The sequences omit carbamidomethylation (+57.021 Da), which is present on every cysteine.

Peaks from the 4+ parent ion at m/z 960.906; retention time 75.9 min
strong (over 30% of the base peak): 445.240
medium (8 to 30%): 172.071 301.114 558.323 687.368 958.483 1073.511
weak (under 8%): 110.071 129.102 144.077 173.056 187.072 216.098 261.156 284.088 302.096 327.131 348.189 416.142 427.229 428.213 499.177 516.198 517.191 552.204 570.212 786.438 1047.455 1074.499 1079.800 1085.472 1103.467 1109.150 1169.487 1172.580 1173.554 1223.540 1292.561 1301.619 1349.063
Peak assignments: y2 (261.156); y3 (348.189); y4 (445.240); y5 (558.323); y6 (687.368); y7 (786.438); y9 (958.483); y10 (1073.511); y11 (1172.580); y12 (1301.619); y22++ (1223.540); y29+++ (1047.455); y30+++ (1085.472); y31+++ (1109.150); b2 (172.071); b3 (301.114); y1-H2O (129.102); y4-H2O (427.229); y4-NH3 (428.213); b3-NH3 (284.088); b5-NH3 (499.177); b6-NH3 (570.212); a2 (144.077); internal-DG (173.056); internal-GE (187.072); internal-NT (216.098); H immonium (110.071)
Interpretation: NGENTANGEENGAHTIANNHTDM[Oxidation]MEVDGDVEIPSNK 0.50 or NGENTANGEENGAHTIANNHTDMM[Oxidation]EVDGDVEIPSNK 0.40
Localization is not certain.
Protein: F-box-like/WD repeat-containing protein TBL1XR1 (Tbl1xr1, Q8BHJ5)
Residues: 126-161
Protein's organism: Mus musculus
Neutral mass: 3839.595 Da

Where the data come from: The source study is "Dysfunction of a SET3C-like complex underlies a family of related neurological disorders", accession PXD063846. The sample under study is from Mus musculus. Recorded for this sample: strain: Flp-In T-REx 293; material: cells; genotype: TBLR1 knockout; treatment: bait: wild-type TBLR1-mCherry. The protein sample was treated with trypsin for digestion. The method of fragmentation was HCD.